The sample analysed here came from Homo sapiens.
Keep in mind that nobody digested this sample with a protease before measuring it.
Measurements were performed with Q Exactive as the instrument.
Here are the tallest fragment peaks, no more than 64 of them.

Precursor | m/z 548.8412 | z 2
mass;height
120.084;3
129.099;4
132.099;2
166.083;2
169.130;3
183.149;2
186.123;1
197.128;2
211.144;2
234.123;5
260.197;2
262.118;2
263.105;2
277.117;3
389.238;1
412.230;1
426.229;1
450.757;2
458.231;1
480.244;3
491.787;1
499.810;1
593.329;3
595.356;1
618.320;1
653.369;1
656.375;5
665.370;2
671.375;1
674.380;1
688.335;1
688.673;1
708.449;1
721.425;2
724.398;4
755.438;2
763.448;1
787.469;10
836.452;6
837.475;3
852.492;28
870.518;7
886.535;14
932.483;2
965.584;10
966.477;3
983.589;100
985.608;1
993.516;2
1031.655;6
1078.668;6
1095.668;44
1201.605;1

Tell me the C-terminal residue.
That is leucine or isoleucine (L/I).

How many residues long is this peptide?
9 residues in total.

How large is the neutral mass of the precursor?
(m/z − 1.00728) × 2 = 1095.668 Da.

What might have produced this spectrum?
IPVLREEKL
Estimated probability: 0.99

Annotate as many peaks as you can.
183.149 (a2), 197.128 (internal PV), 211.144 (b2), 260.197 (y2), 389.238 (y3), 595.356 (internal PVLRE), 656.375 (y5-H2O), 674.380 (y5), 708.449 (b6), 724.398 (internal PVLREE), 787.469 (y6), 837.475 (b7), 886.535 (y7), 965.584 (b8), 983.589 (y8)
Looks chimeric with: NFDKIGKEF (2+), giving 262.118 (b2), 480.244 (y4), 593.329 (y5), 618.320 (b5), 721.425 (y6), 836.452 (y7), 932.483 (b8)